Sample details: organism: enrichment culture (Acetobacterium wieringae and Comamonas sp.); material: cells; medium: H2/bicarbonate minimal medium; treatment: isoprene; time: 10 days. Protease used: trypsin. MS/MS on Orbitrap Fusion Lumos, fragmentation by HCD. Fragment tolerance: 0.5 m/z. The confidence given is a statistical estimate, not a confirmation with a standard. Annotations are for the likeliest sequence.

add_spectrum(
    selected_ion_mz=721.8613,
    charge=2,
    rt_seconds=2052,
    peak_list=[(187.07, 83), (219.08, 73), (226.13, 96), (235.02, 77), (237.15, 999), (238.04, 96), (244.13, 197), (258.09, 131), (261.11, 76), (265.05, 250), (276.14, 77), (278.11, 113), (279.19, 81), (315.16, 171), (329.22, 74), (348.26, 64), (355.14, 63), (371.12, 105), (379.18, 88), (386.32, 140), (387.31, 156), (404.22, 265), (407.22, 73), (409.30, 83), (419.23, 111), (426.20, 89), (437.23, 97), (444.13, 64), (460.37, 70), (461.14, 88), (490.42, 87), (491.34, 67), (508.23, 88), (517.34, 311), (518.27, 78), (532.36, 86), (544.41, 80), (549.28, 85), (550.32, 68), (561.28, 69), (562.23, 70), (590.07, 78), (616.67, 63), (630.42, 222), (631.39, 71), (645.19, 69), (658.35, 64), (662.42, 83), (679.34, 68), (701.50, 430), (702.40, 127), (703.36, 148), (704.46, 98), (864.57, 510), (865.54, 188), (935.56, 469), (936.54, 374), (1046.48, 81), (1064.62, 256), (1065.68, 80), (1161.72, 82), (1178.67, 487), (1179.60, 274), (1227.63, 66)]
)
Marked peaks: 276.14 -> y2 +EK, 404.22 -> y3 +Q, 517.34 -> y4 +L, 630.42 -> y5 +L, 701.50 -> y6 +A, 864.57 -> y7 +Y, 935.56 -> y8 +A, 1064.62 -> y9 +E, 1178.67 -> y10 +N, 590.07 -> y10²⁺, 265.05 -> b2 +TY, 379.18 -> b3 +N, 508.23 -> b4 +E, 258.09 -> y2-H2O, 386.32 -> y3-H2O, 387.31 -> y3-NH3, 662.42 -> y11-H2O²⁺, 561.28 -> b5-H2O, 562.23 -> b5-NH3, 237.15 -> a2, 518.27 -> y4 13C, 631.39 -> y5 13C, 702.40 -> y6 13C, 865.54 -> y7 13C, 1065.68 -> y9 13C, 1179.60 -> y10 13C
Call: TYNEAYALLQEK - firm
Molecular formula: C65H99N15O22
Observed mass: 1441.708 Da
Order not fixed by the main ion series: T1-Y2, E11-K12